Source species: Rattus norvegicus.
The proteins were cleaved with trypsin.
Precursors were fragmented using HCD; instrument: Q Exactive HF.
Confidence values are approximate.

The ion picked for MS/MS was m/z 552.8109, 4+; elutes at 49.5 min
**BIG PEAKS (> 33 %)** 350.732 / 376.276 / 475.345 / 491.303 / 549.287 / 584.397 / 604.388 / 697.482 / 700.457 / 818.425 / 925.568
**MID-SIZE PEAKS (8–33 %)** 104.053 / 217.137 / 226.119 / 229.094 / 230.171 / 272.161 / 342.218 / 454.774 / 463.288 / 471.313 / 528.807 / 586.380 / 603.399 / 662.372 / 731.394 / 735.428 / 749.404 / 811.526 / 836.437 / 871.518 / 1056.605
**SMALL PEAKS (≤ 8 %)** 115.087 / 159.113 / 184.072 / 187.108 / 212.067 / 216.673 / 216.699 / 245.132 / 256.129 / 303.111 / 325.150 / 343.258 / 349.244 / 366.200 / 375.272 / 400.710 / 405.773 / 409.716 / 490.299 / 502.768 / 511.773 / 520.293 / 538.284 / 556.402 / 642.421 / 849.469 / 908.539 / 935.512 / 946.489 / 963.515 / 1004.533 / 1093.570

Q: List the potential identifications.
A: [+229.1629]-FGDLSSVSAIMGNPQVK[+229.1629], high, 99%

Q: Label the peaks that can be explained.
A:
y1: 376.276
y4: 700.457
y2: 475.345
y4++: 350.732
b3: 549.287
b6-H2O: 818.425
imm. M: 104.053
b6: 836.437
b5: 749.404
b4: 662.372
whole tag: 230.171
internal PQ: 226.119
y3: 603.399
y4-NH3++: 342.218
b5-H2O: 731.394
y6: 871.518
y3-NH3: 586.380
internal SAI: 272.161
internal IM-CO: 217.137
a1: 349.244
internal MGN: 303.111
internal SV-CO: 159.113
b9: 1093.570
b8-H2O: 1004.533
internal IM: 245.132
b7: 935.512
internal SV: 187.108

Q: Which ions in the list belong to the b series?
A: b3, b4, b5, b6, b7 and b9.